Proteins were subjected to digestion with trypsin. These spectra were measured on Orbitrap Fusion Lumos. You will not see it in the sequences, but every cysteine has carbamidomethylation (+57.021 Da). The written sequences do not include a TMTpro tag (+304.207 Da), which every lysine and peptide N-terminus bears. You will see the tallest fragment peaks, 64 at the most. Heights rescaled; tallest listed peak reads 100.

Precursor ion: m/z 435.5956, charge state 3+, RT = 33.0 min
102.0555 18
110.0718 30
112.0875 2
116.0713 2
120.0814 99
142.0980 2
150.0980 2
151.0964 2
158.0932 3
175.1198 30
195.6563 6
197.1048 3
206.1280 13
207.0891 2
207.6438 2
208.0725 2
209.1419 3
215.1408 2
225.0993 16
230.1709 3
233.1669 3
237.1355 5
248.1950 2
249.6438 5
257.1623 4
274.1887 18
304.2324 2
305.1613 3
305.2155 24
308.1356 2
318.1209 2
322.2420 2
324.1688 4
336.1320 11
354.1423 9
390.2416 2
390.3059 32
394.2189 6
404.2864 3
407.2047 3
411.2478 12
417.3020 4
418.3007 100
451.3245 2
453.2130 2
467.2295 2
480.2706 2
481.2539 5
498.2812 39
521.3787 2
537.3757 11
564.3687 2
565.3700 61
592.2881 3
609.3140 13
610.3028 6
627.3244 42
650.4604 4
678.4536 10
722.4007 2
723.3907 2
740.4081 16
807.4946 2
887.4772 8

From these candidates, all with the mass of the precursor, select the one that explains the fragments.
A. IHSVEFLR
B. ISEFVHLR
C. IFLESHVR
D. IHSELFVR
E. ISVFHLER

C, IFLESHVR. Matched fragment ions of the b and y series: 3 for A, 3 for B, 13 for C, 4 for D and 3 for E.

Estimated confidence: near certain
Fragment annotation:
  175.1198 y1 +R
  274.1887 y2 +V
  411.2478 y3 +H
  206.1280 y3²⁺
  498.2812 y4 +S
  249.6438 y4²⁺
  627.3244 y5 +E
  740.4081 y6 +L
  887.4772 y7 +F
  418.3007 b1 +I
  565.3700 b2 +F
  678.4536 b3 +L
  807.4946 b4 +E
  158.0932 y1-NH3
  257.1623 y2-NH3
  394.2189 y3-NH3
  480.2706 y4-H2O
  481.2539 y4-NH3
  609.3140 y5-H2O
  610.3028 y5-NH3
  305.1613 y5-H2O²⁺
  722.4007 y6-H2O
  390.3059 a1
  537.3757 a2
  650.4604 a3
  197.1048 SH-CO internal
  207.0891 SH-H2O internal
  209.1419 HV-CO internal
  225.0993 SH internal
  237.1355 HV internal
  324.1688 SHV internal
  336.1320 ESH-H2O internal
  354.1423 ESH internal
  453.2130 ESHV internal
  467.2295 LESH internal
  102.0555 imm(E)
  110.0718 imm(H)
  112.0875 imm(R-NH3)
  120.0814 imm(F)
  305.2155 tag ion